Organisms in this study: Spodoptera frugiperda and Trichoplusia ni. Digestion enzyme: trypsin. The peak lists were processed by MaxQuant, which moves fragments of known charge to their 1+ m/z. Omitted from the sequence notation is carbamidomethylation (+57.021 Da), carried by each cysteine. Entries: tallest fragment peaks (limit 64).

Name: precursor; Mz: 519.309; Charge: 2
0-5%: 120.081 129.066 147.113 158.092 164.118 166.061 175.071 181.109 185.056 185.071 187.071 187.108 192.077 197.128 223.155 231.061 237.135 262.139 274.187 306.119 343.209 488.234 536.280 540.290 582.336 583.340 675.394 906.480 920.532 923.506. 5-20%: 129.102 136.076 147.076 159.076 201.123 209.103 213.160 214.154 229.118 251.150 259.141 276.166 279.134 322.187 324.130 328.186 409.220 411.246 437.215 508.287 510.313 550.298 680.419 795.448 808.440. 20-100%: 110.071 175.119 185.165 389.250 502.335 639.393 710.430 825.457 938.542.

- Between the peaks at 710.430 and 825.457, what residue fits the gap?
  Here the gap is 115.027, a match for aspartate (D) with its residue mass of 115.027.

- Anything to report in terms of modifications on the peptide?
  No modifications to list.

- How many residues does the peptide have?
  It contains 9 residues.

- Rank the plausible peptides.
  VLDAHLLTR
Estimated confidence: very high

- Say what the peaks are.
  * 175.119 = y1 +R
* 276.166 = y2 +T
* 389.250 = y3 +L
* 502.335 = y4 +L
* 639.393 = y5 +H
* 710.430 = y6 +A
* 825.457 = y7 +D
* 938.542 = y8 +L
* 213.160 = b2 +VL
* 328.186 = b3 +D
* 536.280 = b5 +AH
* 158.092 = y1-NH3
* 259.141 = y2-NH3
* 920.532 = y8-H2O
* 185.165 = a2
* 508.287 = a5
* 159.076 = int. DA-CO
* 181.109 = int. AH-CO
* 187.071 = int. DA
* 201.123 = int. LD-CO
* 209.103 = int. AH
* 223.155 = int. HL-CO
* 229.118 = int. LD
* 251.150 = int. HL
* 322.187 = int. AHL
* 324.130 = int. DAH
* 437.215 = int. LDAH
* 110.071 = imm H

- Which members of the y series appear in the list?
  y1, y2, y3, y4, y5, y6, y7 and y8.

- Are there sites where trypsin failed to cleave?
  No missed sites.

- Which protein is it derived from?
  Elongation factor 1-gamma (LOC118267505, A0A9R0EJ91, Spodoptera frugiperda), residues 166 to 174; the same sequence is also encoded elsewhere (other genes: 1).

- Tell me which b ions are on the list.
  b2, b3 and b5.